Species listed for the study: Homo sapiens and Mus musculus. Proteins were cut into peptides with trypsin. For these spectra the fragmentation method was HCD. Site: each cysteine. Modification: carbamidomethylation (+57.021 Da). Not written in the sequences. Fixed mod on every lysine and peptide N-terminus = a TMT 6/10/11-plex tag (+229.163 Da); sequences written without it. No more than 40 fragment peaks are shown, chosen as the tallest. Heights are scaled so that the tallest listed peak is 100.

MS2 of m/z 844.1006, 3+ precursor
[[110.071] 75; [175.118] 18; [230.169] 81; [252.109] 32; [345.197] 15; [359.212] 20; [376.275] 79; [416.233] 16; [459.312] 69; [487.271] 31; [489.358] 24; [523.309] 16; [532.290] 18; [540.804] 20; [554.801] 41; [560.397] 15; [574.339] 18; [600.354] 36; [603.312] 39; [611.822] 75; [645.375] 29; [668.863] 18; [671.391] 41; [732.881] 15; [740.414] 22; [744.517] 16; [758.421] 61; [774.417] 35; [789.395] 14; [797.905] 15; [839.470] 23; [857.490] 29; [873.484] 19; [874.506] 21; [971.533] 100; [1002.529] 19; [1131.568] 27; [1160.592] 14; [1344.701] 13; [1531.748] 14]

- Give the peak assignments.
  376.275: y1 +K | 523.309: y2 +M[+15.9949] | 359.212: b1 +E | 487.271: b2 +Q | 600.354: b3 +L | 671.391: b4 +A | 758.421: b5 +S | 857.490: b6 +V | 971.533: b7 +N | 554.801: b8++ +H | 611.822: b9++ +N | 732.881: b11++ +IE | 459.312: y2-CH4SO | 574.339: y3-CH4SO | 645.375: y4-CH4SO | 774.417: y5-CH4SO | 873.484: y6-CH4SO | 1002.529: y7-CH4SO | 1131.568: y8-CH4SO | 740.414: b5-H2O | 603.312: b9-NH3++ | 252.109: int. NH | 110.071: H immonium | 230.169: intact tag

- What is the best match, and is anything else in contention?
  EQLASVNHNIEEVEADM[+15.9949]K
Estimated confidence: firm, 99%

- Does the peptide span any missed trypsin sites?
  None present.

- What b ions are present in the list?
  b1, b2, b3, b4, b5, b6, b7, b8, b9 and b11.